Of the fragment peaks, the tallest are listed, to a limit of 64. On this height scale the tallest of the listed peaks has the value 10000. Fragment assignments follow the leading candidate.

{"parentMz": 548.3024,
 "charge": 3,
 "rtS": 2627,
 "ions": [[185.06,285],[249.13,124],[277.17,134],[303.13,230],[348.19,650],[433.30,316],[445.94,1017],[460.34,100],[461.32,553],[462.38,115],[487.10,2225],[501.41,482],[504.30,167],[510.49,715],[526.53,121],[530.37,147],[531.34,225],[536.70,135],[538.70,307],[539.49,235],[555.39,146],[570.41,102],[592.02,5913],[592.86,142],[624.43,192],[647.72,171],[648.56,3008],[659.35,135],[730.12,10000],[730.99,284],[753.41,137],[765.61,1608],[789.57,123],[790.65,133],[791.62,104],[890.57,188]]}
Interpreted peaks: y8 at 890.57; y8++ at 445.94; y9++ at 510.49; y10++ at 592.02; y11++ at 648.56; y12++ at 730.12; y12+++ at 487.10; y13++ at 765.61; b2 at 185.06; b3 at 348.19; b4 at 461.32; y9-H2O++ at 501.41; a4 at 433.30; b4 13C at 462.38
Assignment: IAYLYEPTHPAVLR (prob. 0.99)
Monoisotopic mass: 1641.8879 Da
Cleavages seen: 6 of 13
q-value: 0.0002
Observed mass: 1641.885 Da
Residues the ladder does not order: P7-R14

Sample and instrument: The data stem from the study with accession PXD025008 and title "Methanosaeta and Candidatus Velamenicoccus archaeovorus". The sample: run type: fraction series; organism: Methanosaeta and Candidatus Velamenicoccus archaeovorus (enrichment culture); material: cells; medium: methanogenic medium with limonene as carbon source; extract: 10 000 S pellet (10kS cells); fraction: gel slice 02. Proteolysis: trypsin. Acquired on LTQ Orbitrap Velos with CID. Fragments were measured at unit resolution, so match them within 0.5 m/z.